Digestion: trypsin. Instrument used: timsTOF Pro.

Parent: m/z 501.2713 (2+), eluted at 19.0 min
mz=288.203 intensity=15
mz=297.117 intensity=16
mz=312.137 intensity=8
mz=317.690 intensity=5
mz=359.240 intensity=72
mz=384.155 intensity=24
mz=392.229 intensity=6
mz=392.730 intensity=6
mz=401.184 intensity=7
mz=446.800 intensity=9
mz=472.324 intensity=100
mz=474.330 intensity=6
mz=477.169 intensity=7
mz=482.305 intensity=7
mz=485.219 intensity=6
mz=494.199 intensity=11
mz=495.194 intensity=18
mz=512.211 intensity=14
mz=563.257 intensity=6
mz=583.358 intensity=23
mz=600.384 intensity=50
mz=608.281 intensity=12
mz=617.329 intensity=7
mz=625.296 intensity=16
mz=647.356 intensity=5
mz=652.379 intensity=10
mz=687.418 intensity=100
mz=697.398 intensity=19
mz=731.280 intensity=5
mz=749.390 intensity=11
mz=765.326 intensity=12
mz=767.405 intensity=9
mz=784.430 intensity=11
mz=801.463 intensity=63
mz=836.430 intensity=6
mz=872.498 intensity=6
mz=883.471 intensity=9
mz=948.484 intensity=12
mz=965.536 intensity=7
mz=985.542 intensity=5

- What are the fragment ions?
  - y2, 288.203
- y3, 359.240
- y4, 472.324
- y5, 600.384
- y6, 687.418
- y7, 801.463
- y8, 872.498
- y5-NH3, 583.358
- y7-NH3, 784.430
- y7-H2O^2, 392.229
- b3-H2O, 297.117
- b4-H2O, 384.155
- b5-H2O, 512.211
- b6-H2O, 625.296
- y7-H2O^2 iso1, 392.730

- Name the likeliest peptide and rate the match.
  EANSQLAIR
Match confidence: 0.99
Other contenders: n/a

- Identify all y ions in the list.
  y2, y3, y4, y5, y6, y7 and y8.